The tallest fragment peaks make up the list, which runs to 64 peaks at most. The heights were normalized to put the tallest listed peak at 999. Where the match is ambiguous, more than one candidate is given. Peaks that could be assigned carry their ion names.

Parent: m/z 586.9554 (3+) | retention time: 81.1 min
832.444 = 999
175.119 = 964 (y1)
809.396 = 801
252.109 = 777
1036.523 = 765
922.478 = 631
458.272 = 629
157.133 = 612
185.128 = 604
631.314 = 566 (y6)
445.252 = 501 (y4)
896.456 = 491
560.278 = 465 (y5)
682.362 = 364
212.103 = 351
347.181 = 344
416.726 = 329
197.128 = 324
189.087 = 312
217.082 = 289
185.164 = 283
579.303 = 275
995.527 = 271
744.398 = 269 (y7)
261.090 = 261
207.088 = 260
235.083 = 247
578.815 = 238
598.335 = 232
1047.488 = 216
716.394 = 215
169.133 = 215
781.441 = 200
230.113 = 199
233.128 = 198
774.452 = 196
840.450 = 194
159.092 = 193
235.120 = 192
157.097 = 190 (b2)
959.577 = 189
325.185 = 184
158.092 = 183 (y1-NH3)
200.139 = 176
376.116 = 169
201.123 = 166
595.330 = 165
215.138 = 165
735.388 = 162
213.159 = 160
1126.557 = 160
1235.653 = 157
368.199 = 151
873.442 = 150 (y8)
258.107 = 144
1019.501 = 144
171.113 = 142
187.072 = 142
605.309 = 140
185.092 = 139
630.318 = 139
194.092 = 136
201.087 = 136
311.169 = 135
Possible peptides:
1) GVGSAAAAETAELADAQAR (0.90)
PTMs: none
Chemical formula: C71H119N23O29
Monoisotopic mass: 1757.8544 Da
Precursor mass error: -5.7 ppm
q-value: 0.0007
Precursor neutral mass: 1757.844 Da
Order taken from the database: G1-V2, G3-A11, A16-A18

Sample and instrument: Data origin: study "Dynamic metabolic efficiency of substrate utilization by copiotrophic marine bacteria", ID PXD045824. Species listed for the study: Alteromonas macleodii and Ruegeria pomeroyi DSS-3. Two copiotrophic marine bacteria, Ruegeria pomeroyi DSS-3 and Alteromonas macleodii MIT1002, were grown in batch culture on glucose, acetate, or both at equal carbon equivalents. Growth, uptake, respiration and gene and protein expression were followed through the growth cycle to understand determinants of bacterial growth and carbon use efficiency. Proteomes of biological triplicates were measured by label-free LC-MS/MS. Conditions of this sample: strain: DSS-3; material: cells; medium: acetate. For digestion, trypsin was used. Instrument: Orbitrap Fusion.